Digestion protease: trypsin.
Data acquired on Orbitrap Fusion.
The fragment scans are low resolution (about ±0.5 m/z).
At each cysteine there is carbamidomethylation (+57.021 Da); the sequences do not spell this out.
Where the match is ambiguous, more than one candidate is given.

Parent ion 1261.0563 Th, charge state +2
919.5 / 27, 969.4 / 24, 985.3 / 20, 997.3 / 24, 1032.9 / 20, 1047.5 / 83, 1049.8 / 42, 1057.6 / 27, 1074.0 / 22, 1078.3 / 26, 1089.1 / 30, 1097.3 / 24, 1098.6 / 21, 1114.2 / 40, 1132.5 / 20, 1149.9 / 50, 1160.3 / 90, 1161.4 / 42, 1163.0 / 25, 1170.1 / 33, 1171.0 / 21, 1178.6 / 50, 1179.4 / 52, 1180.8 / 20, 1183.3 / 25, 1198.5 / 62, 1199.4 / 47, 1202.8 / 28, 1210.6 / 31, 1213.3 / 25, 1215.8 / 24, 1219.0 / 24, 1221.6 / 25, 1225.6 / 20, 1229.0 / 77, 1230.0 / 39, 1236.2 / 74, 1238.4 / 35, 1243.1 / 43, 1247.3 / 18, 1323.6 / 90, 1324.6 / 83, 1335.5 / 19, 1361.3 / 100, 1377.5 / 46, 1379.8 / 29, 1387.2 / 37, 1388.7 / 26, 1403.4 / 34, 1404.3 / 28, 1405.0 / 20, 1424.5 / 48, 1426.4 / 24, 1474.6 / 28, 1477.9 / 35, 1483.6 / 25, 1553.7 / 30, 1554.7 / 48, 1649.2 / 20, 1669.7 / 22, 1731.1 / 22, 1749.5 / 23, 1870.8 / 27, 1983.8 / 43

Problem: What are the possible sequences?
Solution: GGIYHDLYQLYTEDSDLNEEF - almost certain

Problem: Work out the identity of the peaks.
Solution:
b8	919.5
b9	1047.5
y9	1097.3
a10	1132.5
b10	1160.3
b10 iso1	1161.4
b20++	1178.6
y10	1198.5
y10 iso1	1199.4
b11	1323.6
b11 iso1	1324.6
y11	1361.3
b12	1424.5
y12	1474.6
b13	1553.7
b16	1870.8
b17	1983.8

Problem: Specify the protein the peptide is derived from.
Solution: ABC transporter ATP-binding protein (B2M23_19820, A0AAC9W4E3), residues 573 to 593; the same sequence is also encoded elsewhere (other genes: 1).

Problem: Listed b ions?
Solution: b8, b9, b10, b11, b12, b13, b16, b17 and b20.